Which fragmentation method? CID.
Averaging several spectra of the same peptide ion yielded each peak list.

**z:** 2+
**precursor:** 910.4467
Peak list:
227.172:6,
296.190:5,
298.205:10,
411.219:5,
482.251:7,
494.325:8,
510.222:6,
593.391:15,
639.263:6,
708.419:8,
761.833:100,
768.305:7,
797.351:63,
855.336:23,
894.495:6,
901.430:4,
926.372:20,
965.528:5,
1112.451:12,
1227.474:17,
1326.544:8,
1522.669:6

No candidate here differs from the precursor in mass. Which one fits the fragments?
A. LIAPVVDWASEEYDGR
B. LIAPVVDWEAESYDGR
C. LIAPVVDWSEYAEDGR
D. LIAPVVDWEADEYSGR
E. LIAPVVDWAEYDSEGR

Answer: A
Counting the matched b and y ions gives 18 for A, 14 for B, 13 for C, 14 for D and 15 for E.

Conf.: high
Identified fragments: b2 at 227.172; int(PVV) at 296.190; b3 at 298.205; int(PVVD) at 411.219; b5 at 494.325; y4 at 510.222; b6 at 593.391; y5 at 639.263; b7 at 708.419; y13^2+ at 761.833; y6 at 768.305; y14^2+ at 797.351; y7 at 855.336; b8 at 894.495; prec-H2O^2+ at 901.430; y8 at 926.372; b9 at 965.528; y9 at 1112.451; y10 at 1227.474; y11 at 1326.544; y13 at 1522.669